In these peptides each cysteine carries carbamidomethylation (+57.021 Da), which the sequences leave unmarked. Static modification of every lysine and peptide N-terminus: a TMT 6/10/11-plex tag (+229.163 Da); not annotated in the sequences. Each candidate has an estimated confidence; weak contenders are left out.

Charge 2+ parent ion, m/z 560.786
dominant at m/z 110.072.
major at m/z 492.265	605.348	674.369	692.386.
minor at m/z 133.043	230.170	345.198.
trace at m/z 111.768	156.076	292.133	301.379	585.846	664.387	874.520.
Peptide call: DFLSHCL
Chance of being right: 0.98
Alternative assignments: none in contention
Monoisotopic mass: 1119.5586 Da
Explained intensity: 93%
Protein match: Mitogen-activated protein kinase kinase kinase 4 (MAP3K4, Q9Y6R4)
Termini: one end was not made by the enzyme
Order taken from the database: C6-L7
Matched peaks: 292.133 -> y2 | 345.198 -> b1 | 492.265 -> b2 | 605.348 -> b3 | 692.386 -> b4 | 674.369 -> b4-H2O | 664.387 -> a4 | 110.072 -> imm H | 133.043 -> imm C(cam) | 230.170 -> tag ion

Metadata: Sample organism: Homo sapiens. Sample details: material: lysate mix of HEK293, K-562, HepG2 cells and placenta; method: kinobeads pull-down, TMT labelled. The peptides result from digestion with trypsin.